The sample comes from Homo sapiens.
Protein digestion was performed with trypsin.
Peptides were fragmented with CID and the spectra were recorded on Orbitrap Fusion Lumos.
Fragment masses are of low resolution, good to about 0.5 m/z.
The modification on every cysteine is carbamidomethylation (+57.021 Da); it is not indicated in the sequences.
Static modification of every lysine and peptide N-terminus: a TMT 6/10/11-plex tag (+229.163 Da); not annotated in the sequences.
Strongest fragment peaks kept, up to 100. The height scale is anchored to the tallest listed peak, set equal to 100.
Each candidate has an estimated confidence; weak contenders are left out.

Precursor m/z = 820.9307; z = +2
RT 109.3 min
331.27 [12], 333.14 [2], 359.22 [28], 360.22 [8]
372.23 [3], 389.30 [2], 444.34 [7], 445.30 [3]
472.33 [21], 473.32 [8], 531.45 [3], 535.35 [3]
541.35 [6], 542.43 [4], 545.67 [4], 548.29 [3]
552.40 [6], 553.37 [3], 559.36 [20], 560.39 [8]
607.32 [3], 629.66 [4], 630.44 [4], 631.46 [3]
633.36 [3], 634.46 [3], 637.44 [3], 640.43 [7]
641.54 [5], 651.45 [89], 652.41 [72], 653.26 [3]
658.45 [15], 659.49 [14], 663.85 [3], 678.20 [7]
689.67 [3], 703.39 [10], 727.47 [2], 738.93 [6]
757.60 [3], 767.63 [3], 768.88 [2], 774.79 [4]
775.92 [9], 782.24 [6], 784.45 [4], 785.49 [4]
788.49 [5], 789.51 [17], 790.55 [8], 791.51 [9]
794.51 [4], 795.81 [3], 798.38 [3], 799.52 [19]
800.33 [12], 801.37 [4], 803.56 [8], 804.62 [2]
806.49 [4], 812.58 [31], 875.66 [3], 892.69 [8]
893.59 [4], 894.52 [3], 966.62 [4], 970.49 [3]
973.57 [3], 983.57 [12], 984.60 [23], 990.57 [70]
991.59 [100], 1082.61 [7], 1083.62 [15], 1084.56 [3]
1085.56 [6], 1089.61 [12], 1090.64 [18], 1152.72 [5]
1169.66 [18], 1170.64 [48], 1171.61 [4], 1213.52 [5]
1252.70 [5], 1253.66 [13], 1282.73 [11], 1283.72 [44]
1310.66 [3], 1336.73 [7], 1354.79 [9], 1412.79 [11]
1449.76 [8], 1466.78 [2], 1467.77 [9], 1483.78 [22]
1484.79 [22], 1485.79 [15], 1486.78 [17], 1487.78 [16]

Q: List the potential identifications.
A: EISVCGDVYTLR [very high]

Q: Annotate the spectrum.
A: 651.45 (y5); 990.57 (b7); 359.22 (b1); 472.33 (b2); 559.36 (b3); 1169.66 (y10); 658.45 (b4); 983.57 (y8); 1089.61 (b8); 331.27 (a1); 1282.73 (y11); 560.39 (b3 13C); 360.22 (b1 13C); 473.32 (b2 13C); 444.34 (a2); 640.43 (b4-H2O); 1082.61 (y9); 541.35 (b3-H2O); 552.40 (y4); 1252.70 (b9); 630.44 (a4); 806.49 (y7-NH3); 535.35 (y4-NH3); 634.46 (y5-NH3); 372.23 (y3-NH3); 531.45 (a3); 389.30 (y3); 1466.78 (b11)

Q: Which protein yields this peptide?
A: E3 ubiquitin-protein ligase pellino homolog 2 (PELI2, Q9HAT8), residues 210 to 221.

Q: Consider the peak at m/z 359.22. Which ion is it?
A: Ion: b1. m/z: 359.22. Corresponds to the first residue (E), charge 1+.

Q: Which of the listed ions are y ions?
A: y3, y4, y5, y8, y9, y10 and y11.

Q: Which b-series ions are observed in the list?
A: b1, b2, b3, b4, b7, b8, b9 and b11.